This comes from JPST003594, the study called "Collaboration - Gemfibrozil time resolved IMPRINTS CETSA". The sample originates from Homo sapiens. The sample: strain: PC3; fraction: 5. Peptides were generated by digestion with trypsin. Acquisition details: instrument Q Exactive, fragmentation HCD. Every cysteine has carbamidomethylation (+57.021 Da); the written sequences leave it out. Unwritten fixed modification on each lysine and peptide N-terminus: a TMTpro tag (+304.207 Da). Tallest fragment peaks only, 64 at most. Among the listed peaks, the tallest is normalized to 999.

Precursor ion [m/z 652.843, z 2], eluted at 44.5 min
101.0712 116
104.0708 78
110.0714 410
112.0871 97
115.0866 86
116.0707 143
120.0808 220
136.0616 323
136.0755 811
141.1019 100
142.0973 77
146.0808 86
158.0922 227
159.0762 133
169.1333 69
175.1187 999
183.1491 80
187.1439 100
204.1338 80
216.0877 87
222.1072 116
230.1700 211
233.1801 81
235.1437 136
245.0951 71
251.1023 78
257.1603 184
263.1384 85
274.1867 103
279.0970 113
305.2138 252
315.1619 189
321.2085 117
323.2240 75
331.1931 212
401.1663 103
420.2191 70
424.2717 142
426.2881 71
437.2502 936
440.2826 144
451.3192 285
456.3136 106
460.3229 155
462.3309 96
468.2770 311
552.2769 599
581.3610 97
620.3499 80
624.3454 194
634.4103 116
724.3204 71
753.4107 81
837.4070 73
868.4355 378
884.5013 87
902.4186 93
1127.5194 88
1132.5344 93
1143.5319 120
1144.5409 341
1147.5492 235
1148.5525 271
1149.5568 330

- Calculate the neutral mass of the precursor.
  By the relation M = (m/z − 1.00728) × 2, M is 1303.671 Da.

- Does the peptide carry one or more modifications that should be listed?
  No.

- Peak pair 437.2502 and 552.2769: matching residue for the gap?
  The gap equals 115.0267 and corresponds to aspartate (D), which has a residue mass of 115.0269.

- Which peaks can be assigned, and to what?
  {"y1 +R": 175.1187, "y2 +V": 274.1867, "y3 +Y": 437.2502, "y4 +D": 552.2769, "y6 +GD": 724.3204, "y7 +L": 837.4070, "b1 +Y": 468.2770, "b2 +L": 581.3610, "b4 +GD": 753.4107, "b5 +D": 868.4355, "y1-NH3": 158.0922, "y2-NH3": 257.1603, "y3-NH3": 420.2191, "a1": 440.2826, "internal YV-CO": 235.1437, "internal DY-CO": 251.1023, "internal YV": 263.1384, "internal DY": 279.0970, "internal LGDD": 401.1663, "imm R-NH3": 112.0871, "imm Y": 136.0755, "whole tag": 305.2138}

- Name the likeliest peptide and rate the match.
  YLGDDYVR
Confidence in the match: confident

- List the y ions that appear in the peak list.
  y1, y2, y3, y4, y6 and y7.